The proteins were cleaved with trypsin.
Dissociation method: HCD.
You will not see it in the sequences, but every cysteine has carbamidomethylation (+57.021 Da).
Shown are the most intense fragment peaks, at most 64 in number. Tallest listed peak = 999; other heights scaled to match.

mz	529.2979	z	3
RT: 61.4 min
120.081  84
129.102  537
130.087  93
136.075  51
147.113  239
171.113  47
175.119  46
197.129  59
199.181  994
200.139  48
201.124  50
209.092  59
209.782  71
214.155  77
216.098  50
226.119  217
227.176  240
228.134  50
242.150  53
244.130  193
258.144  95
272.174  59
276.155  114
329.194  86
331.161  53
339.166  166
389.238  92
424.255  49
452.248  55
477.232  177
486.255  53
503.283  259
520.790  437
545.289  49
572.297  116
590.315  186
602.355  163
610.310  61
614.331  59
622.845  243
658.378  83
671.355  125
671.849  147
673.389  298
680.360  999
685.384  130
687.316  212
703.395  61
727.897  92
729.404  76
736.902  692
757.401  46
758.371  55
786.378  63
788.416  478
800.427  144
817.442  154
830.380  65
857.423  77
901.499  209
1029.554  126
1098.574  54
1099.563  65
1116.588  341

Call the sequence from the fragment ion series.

With m/z 529.2979 and charge 3+, the precursor has a neutral mass of 1584.872 Da.

The y ladder begins at 19.018 (water plus a proton) and is read from the C-terminus:
y1 147.113: +128.095 = K
y2 276.155: +129.042 = E
y3 389.238: +113.083 = L/I
y4 503.283: +114.045 = N
y5 602.355: +99.072 = V
y6 673.389: +71.034 = A
y7 788.416: +115.027 = D
y8 901.499: +113.083 = L/I
y9 1029.554: +128.055 = Q
y10 1116.588: +87.034 = S
Taking the last y ion from MH+ leaves 469.29 = a gap, left open

In the b series, reading runs from the N-terminus and begins at a proton (1.007):
b2 227.176: +226.169 = maybe L/I + L/I
b? 685.384: +458.208 = a gap, left open

Between the cleavages of b 227.176 and y 1116.588, by the precursor mass: 243.12 = a gap that fits D + K, or R + S (order open)

That gives [226.169][243.12]SQLDAVNLEK; these steps do not settle the rest. L stands for leucine or isoleucine, which have the same mass.

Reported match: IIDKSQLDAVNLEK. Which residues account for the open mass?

226.169: II, 226.168 by calculation
243.12: DK, 243.122 by calculation
Peptide mass: 1584.872 Da (calculated).

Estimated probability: 0.99
Fragment ions: 147.113: y1+; 276.155: y2+; 389.238: y3+; 503.283: y4+; 602.355: y5+; 673.389: y6+; 788.416: y7+; 901.499: y8+; 1029.554: y9+; 1116.588: y10+; 622.845: y11++; 680.360: y12++; 736.902: y13++; 227.176: b2+; 685.384: b6+; 129.102: y1-H2O+; 130.087: y1-NH3+; 258.144: y2-H2O+; 486.255: y4-NH3+; 1098.574: y10-H2O+; 1099.563: y10-NH3+; 614.331: y11-NH3++; 671.355: y12-H2O++; 671.849: y12-NH3++; 727.897: y13-H2O++; 199.181: a2+; 171.113: internal-AV; 200.139: internal-NL-CO; 214.155: internal-QL-CO; 216.098: internal-SQ; 228.134: internal-NL; 242.150: internal-QL; 244.130: internal-DK; 331.161: internal-DKS